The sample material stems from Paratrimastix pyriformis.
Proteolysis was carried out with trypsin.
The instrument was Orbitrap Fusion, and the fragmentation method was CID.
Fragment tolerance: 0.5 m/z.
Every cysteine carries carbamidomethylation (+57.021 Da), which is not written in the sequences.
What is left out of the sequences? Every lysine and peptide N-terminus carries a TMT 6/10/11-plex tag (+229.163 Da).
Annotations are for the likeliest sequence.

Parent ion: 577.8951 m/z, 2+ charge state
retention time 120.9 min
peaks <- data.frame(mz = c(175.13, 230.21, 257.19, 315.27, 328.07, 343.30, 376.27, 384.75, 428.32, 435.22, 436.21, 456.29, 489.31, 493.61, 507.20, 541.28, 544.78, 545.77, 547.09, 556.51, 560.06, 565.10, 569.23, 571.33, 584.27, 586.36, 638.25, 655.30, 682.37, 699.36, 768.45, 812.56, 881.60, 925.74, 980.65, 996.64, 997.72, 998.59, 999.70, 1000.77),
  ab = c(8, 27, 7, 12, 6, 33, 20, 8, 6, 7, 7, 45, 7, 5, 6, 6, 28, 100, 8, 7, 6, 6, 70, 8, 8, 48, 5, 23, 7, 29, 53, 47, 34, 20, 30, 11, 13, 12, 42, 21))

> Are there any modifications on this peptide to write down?
No, none.

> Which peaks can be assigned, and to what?
175.13: y1
257.19: y2-NH3
315.27: a1
343.30: b1
428.32: a2
456.29: b2
569.23: precursor-H2O^2
571.33: y5
584.27: b3
638.25: b4-NH3
655.30: b4
682.37: y6-NH3
699.36: y6
768.45: b5
812.56: y7
881.60: b6
980.65: b7

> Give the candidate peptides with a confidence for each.
LLQALIVR
Est. probability: 0.99

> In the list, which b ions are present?
b1, b2, b3, b4, b5, b6 and b7.